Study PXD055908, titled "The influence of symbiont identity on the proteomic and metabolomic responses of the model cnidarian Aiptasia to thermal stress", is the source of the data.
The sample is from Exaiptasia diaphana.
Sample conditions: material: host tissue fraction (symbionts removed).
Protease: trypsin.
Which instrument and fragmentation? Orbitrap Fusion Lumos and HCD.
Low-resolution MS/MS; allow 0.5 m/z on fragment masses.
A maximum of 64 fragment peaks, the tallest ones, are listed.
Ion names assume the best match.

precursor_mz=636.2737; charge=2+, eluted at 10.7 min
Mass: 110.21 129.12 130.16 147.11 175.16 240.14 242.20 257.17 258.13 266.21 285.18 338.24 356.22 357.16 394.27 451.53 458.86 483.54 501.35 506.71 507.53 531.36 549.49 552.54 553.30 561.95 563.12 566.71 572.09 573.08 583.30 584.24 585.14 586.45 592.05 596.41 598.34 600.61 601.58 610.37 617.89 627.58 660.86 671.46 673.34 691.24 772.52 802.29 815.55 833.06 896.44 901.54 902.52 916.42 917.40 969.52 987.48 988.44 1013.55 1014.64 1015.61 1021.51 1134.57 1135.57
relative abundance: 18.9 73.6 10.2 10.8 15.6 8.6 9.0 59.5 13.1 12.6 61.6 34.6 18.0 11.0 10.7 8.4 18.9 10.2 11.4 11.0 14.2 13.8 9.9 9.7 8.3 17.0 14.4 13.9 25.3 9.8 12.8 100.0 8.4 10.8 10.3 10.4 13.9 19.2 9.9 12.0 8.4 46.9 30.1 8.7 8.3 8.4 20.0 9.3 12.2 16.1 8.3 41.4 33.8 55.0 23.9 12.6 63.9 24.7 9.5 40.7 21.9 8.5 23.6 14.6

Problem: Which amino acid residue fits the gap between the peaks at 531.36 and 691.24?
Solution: The peaks are 159.88 apart, matching cysteine (C) with carbamidomethylation with residue mass 160.03.

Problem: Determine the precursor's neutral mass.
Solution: Mass (neutral) 1270.533 Da, computed as (m/z − 1.00728) × 2.

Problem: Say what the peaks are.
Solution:
147.11 y(1)
394.27 y(3)
531.36 y(4)
691.24 y(5)
916.42 y(7)
458.86 y(7)^2+
987.48 y(8)
1134.57 y(9)
285.18 b(2)
356.22 b(3)
129.12 y(1)-H2O
673.34 y(5)-H2O
802.29 y(6)-NH3
338.24 b(3)-H2O
257.17 a(2)
627.58 prec-H2O^2+
917.40 y(7) isotope
988.44 y(8) isotope
1135.57 y(9) isotope

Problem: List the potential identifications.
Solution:
* HFAPQC[+57.0215]HSC[+57.0215]K (confidence 99%)